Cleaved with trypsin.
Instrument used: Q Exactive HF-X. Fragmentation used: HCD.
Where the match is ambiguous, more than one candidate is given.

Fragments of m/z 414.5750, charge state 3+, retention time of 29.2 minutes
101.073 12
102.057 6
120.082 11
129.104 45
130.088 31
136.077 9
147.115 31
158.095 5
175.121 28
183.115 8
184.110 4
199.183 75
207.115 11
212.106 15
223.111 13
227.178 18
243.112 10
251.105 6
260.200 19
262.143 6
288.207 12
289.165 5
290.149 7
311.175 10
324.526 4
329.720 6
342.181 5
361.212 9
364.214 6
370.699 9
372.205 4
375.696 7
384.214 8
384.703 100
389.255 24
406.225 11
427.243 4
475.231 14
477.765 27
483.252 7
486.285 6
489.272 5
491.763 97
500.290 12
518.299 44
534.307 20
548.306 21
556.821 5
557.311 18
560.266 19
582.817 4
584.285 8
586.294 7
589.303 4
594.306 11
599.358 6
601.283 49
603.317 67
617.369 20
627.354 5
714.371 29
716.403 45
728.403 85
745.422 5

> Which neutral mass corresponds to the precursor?
The neutral mass is 1240.703 Da, from (m/z − 1.00728) × 3.

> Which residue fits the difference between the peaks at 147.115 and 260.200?
Measured gap 113.085 versus residue mass 113.084: a match to leucine or isoleucine (L/I).

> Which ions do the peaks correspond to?
immonium E at 102.057 | y1-H2O+ at 129.104 | y1-NH3+ at 130.088 | y1+ at 147.115 | y2+ at 260.200 | y8+++ at 324.526 | y5++ at 329.720 | b6++ at 370.699 | b3+ at 372.205 | b7++ at 427.243 | b8-NH3++ at 483.252 | y8++ at 486.285 | b8++ at 491.763 | y9-H2O++ at 534.307 | b9++ at 548.306 | b5+ at 584.285

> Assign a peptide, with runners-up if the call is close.
RNTPDRLELK
ID confidence: confident, 99%
Alternative assignments: n/a